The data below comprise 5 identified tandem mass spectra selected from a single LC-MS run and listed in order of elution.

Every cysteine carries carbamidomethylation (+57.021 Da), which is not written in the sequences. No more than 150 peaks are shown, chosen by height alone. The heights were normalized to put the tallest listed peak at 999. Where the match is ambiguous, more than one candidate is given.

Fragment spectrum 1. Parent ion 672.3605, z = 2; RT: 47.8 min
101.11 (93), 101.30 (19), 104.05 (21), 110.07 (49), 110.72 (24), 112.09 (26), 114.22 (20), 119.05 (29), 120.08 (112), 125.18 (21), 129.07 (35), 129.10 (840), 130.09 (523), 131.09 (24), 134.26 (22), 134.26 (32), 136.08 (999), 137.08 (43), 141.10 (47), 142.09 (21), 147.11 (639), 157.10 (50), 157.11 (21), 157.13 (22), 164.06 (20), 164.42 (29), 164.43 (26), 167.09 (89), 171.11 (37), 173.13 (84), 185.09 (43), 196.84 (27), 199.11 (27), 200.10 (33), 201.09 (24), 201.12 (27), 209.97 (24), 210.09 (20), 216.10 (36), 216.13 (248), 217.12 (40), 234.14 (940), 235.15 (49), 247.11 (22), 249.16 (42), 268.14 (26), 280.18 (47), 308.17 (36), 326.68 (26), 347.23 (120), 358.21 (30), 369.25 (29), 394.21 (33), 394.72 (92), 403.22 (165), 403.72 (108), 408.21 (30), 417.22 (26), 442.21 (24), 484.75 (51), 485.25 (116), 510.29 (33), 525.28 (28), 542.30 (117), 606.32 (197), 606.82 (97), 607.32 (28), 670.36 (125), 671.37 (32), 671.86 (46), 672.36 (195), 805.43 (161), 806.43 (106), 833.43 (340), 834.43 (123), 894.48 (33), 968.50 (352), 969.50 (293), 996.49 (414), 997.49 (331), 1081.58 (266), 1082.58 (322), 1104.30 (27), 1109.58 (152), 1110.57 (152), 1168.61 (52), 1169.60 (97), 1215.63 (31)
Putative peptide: AGSGLRQYYLSK as its M+1 isotope
Match confidence: 0.99
Peak identities:
ion	m/z
Y immonium	136.08
y2	234.14
y1-18	129.10
y1	147.11
y1-17	130.09
b9	996.49
a9	968.50
b8	833.43
b9 iso1	997.49
a10 iso1	1082.58
a9 iso1	969.50
a10	1081.58
y2-18	216.13
p^2 iso1	672.36
a8	805.43
b10	1109.58
b10 iso1	1110.57
b7	670.36
b8 iso1	834.43
y3	347.23
b6	542.30
a8 iso1	806.43
K immonium	101.11
int LS-28	173.13
y2 iso1	235.15
p^2	671.86
Y immonium iso1	137.08
y2-17	217.12
int GL	171.11
b3	216.10
b2	129.07
y4	510.29
b7 iso1	671.37
b8-18^2	408.21
b6-17	525.28
int LS	201.12
b7-18^2	326.68
b8^2	417.22
R-17 immonium	112.09
y1-17 iso1	131.09

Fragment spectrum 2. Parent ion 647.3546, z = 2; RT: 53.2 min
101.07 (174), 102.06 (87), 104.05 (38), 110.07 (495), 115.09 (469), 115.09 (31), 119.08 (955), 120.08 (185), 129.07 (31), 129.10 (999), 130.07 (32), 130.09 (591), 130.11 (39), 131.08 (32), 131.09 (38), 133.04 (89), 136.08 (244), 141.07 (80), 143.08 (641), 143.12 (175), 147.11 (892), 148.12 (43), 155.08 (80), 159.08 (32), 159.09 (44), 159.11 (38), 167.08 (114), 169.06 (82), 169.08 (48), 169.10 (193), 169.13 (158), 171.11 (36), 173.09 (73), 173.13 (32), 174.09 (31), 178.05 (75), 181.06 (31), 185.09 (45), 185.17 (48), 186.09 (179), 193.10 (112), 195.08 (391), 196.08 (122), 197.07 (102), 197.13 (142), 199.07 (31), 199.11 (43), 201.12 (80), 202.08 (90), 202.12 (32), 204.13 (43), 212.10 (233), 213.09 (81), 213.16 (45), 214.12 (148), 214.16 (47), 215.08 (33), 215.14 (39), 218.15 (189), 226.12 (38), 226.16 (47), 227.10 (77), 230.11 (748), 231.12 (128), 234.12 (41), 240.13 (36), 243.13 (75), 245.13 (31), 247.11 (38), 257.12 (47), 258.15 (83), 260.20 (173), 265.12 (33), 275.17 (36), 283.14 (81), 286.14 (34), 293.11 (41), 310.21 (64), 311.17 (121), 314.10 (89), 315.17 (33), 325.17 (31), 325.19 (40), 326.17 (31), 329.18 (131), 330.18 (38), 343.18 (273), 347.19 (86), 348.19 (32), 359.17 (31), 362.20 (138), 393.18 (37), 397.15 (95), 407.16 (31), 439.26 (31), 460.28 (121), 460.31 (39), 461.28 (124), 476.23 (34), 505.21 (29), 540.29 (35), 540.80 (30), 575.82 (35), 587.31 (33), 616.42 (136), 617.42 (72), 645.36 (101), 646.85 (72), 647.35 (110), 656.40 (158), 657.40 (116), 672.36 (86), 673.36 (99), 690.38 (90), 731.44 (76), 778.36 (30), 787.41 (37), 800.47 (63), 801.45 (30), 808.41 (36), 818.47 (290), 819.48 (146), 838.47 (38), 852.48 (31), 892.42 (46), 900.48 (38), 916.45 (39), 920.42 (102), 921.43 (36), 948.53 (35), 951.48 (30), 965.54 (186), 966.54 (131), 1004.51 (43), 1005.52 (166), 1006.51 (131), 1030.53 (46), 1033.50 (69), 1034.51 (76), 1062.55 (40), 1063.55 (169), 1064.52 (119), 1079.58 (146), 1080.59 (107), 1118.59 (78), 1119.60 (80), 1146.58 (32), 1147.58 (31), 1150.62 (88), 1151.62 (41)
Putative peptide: AAANFSDRSLLK as its M+1 isotope
Match confidence: 0.99
Peak identities:
ion	m/z
y1-18	129.10
y1	147.11
b2	143.08
y1-17	130.09
a2	115.09
y7	818.47
y8	965.54
F immonium	120.08
y2	260.20
y9-17 iso1	1063.55
a10	1005.52
b3	214.12
y9	1079.58
y5	616.42
y8 iso1	966.54
a10 iso1	1006.51
p^2 iso1	647.35
y9 iso1	1080.59
b9	920.42
y10	1150.62
a11 iso1	1119.60
a11	1118.59
y6	731.44
b10 iso1	1034.51
y5 iso1	617.42
p^2	646.85
b10	1033.50
y7-18	800.47
int AAN	257.12
a9	892.42
y1 iso1	148.12
y10 iso1	1151.62
y9-17	1062.55
y1-18 iso1	130.11
y4	460.31
y1-17 iso1	131.09
b9 iso1	921.43
y10^2	575.82
y9^2	540.29
b11	1146.58
b11 iso1	1147.58
int SDR	359.17
y9^2 iso1	540.80
y7-17	801.45

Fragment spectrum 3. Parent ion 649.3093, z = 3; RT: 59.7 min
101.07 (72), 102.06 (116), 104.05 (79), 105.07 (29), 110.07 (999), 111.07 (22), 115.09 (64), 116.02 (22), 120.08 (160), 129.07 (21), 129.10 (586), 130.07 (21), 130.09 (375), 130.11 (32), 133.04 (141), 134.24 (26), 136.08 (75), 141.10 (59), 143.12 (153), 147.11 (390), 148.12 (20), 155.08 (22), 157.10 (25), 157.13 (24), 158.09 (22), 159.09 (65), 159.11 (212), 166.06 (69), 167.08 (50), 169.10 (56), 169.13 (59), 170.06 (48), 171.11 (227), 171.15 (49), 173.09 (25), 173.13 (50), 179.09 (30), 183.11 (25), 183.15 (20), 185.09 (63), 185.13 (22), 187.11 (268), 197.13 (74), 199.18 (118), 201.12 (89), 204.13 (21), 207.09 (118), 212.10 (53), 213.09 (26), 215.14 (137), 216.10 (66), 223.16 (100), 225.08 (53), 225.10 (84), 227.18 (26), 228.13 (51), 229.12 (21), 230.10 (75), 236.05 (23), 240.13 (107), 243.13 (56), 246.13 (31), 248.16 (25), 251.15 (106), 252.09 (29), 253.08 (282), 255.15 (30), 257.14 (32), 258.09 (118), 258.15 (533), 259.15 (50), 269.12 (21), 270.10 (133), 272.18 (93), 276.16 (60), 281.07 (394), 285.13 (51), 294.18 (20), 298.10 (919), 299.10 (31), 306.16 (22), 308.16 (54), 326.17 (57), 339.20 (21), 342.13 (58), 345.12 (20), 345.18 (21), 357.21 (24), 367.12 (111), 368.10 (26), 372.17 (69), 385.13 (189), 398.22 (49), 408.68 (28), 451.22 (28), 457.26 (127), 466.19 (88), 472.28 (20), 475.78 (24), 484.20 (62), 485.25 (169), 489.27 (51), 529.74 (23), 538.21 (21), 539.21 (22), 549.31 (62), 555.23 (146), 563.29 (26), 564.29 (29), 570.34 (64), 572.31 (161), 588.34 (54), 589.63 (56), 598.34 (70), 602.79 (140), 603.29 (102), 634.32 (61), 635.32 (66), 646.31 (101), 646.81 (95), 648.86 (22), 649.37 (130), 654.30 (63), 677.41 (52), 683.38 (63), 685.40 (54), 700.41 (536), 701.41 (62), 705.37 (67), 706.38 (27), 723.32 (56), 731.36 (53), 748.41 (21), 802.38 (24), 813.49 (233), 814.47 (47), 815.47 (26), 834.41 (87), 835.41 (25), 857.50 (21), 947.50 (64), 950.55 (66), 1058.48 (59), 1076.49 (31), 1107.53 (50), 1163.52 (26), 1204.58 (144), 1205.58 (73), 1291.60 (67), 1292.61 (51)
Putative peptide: CHSVAVSPCIERCLEK as its M+1 isotope
Match confidence: 0.99
Peak identities:
ion	m/z
H immonium	110.07
b2	298.10
y1-18	129.10
y2-18	258.15
y1	147.11
y1-17	130.09
int SV	187.11
int VA	171.11
int SV-28	159.11
b3	385.13
int VA-28	143.12
b5	555.23
y9	1204.58
a1	133.04
y9^2	602.79
int IE-28	215.14
a2	270.10
int HS-18	207.09
int PC	258.09
E immonium	102.06
b3-18	367.12
y9^2 iso1	603.29
y10^2	646.31
y10^2 iso1	646.81
b4-18	466.19
y6	834.41
int HS	225.10
int PC-28	230.10
y9 iso1	1205.58
y10	1291.60
y5	705.37
y7	947.50
int SP	185.09
b6	654.30
b4	484.20
y2	276.16
int SV-18	169.10
b7-18	723.32
int IE	243.13
y12^2	731.36
y10 iso1	1292.61
y2-18 iso1	259.15
int SP-18	167.08
y8	1107.53
y1-18 iso1	130.11
b2 iso1	299.10
y5 iso1	706.38
int SP-28	157.10
y6 iso1	835.41
int SVAV	357.21
H immonium iso1	111.07
y1 iso1	148.12
int SPC	345.12

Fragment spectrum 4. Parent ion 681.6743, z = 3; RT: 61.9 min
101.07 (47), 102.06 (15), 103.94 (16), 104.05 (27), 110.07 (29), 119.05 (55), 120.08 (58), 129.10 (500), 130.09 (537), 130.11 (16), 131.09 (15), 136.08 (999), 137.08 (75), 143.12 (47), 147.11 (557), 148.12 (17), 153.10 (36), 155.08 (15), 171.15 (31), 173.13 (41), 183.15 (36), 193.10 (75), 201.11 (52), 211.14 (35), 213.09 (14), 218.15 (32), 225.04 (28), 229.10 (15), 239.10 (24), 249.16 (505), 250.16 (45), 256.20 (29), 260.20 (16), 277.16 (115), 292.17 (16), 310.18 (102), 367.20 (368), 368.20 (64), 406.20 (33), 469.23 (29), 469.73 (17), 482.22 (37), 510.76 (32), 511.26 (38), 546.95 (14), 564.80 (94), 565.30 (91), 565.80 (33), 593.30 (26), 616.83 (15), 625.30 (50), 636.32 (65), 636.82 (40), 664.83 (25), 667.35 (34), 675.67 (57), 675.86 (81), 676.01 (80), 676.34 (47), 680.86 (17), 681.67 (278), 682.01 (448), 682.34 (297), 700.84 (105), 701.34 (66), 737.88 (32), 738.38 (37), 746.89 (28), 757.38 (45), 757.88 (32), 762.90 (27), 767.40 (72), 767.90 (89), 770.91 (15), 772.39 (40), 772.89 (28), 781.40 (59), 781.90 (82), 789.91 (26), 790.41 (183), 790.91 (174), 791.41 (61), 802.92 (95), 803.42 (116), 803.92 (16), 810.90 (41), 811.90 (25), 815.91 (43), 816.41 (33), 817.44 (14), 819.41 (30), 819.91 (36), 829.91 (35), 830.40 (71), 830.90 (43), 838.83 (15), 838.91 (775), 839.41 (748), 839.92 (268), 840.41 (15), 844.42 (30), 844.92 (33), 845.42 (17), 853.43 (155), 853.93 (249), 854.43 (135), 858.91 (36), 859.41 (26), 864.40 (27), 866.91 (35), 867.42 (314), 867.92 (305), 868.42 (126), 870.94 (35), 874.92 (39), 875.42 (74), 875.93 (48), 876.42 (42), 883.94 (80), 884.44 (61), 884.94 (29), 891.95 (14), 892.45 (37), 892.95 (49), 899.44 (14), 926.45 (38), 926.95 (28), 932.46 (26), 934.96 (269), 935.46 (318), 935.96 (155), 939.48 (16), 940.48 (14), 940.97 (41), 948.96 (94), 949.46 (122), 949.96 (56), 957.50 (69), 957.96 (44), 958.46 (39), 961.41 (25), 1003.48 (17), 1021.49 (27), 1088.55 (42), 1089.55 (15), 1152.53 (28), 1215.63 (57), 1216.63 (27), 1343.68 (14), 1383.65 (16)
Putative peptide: YIEACARRIVQNSN(+0.98)GYK
Match confidence: 0.99
Peak identities:
ion	m/z
Y immonium	136.08
b14^2	838.91
b14^2 iso1	839.41
y1	147.11
y1-17	130.09
a2	249.16
y1-18	129.10
p^3 iso1	682.01
y3	367.20
b15^2	867.42
b15^2 iso1	867.92
p^3 iso2	682.34
p^3	681.67
b14^2 iso2	839.92
b15^2 iso2	868.42
b16^2 iso1	949.46
b2	277.16
y2	310.18
b16^2	948.96
b13^2 iso1	781.90
y15^2	883.94
p-18^3 iso1	676.01
Y immonium iso1	137.08
y15-17^2	875.42
b14-17^2	830.40
y3 iso1	368.20
y15^2 iso1	884.44
b13^2	781.40
b10-17	1215.63
p-18^3	675.67
b16^2 iso2	949.96
y15-17^2 iso1	875.93
Q immonium	101.07
p-18^3 iso2	676.34
a2 iso1	250.16
b14-17^2 iso1	830.90
y15-17^2 iso2	876.42
y14-17^2	810.90
b13-18^2	772.39
y15-18^2	874.92
b8^2 iso1	511.26
b12^2 iso1	738.38
y4	482.22
y14^2 iso1	819.91
b15-17^2	858.91
b14-18^2	829.91
b3	406.20
b8^2	510.76
b12^2	737.88
y14^2	819.41
y15^2 iso2	884.94
b13-18^2 iso1	772.89
b7	864.40
b10-17 iso1	1216.63
b15-17^2 iso1	859.41
y1 iso1	148.12
b8-17	1003.48
y1-18 iso1	130.11
y2-18	292.17
y1-17 iso1	131.09
E immonium	102.06
b10^2	616.83

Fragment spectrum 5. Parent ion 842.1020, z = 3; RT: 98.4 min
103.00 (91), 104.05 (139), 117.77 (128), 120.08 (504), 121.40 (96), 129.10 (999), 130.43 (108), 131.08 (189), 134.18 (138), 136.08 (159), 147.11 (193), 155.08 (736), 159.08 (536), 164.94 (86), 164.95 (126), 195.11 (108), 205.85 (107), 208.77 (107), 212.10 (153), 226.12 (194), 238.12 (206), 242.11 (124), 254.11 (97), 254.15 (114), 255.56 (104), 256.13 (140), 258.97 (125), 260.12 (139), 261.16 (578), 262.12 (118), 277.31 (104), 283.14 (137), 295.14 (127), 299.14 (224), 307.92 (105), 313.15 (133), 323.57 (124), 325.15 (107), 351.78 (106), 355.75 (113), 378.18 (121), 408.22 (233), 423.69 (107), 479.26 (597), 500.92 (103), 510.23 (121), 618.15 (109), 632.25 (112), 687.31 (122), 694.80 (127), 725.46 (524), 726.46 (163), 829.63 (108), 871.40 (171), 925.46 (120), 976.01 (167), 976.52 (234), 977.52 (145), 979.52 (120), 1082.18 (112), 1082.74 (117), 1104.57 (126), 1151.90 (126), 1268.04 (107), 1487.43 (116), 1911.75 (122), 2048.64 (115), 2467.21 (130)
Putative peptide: SATGPGTAGGSVISRTQSSLVEAFNK as its M+2 isotope
Match confidence: 0.90
Peak identities:
ion	m/z
y1-18	129.10
y4	479.26
y2	261.16
b2	159.08
F immonium	120.08
y9-18	976.52
y3	408.22
b4-18	299.14
int TGP-18	238.12
y1	147.11
y2^2	131.08
y19^2	976.01
int GPG	212.10
y9-18 iso1	977.52
int TGP	256.13
b3	260.12
int TGPG	313.15
y10-18	1104.57
b3-18	242.11

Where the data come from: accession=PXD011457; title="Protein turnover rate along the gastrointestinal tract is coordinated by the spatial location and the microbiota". The biological material was derived from Mus musculus. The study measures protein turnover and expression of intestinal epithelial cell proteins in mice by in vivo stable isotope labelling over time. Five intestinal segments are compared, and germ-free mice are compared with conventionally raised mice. Conditions of this sample: fraction: SAX fraction pH 11. The sample was digested using trypsin. The fragmentation method was HCD.